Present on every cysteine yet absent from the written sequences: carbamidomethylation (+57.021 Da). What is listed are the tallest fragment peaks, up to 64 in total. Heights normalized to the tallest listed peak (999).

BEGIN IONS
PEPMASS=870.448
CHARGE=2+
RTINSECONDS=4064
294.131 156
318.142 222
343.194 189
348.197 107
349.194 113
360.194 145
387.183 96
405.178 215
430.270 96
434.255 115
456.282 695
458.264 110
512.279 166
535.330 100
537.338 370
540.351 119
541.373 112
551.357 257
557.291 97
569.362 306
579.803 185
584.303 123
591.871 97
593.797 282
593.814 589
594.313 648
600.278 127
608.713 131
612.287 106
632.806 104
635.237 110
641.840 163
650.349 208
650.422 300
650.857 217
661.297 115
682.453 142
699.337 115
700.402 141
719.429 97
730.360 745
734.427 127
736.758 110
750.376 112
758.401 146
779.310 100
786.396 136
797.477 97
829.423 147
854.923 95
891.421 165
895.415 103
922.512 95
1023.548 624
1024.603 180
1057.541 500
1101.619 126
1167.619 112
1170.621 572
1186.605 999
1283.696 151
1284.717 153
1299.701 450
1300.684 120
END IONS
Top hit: VPVLQLDSGNYLFSTS - highly likely, 90%
Modifications: none | Calculated mass: 1738.8778 Da | Explained intensity: 23% | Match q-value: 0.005 | Neutral mass: 1738.881 Da | Order not fixed by the main ion series: V1-Q5, D7-N10, S14-S16
Annotated peaks: 294.13: y3, 537.34: b5, 650.42: b6, 1023.55: b10, 1186.61: b11, 1299.70: b12, 699.34: y6-H2O, 551.36: int. PVLQL

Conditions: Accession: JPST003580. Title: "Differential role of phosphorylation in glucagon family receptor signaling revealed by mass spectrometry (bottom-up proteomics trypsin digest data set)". This one is from Homo sapiens. Sample conditions: strain: FreeStyle 293-F; material: cells; treatment: vehicle (DMSO); time: 10 min. The enzyme used for digestion was trypsin.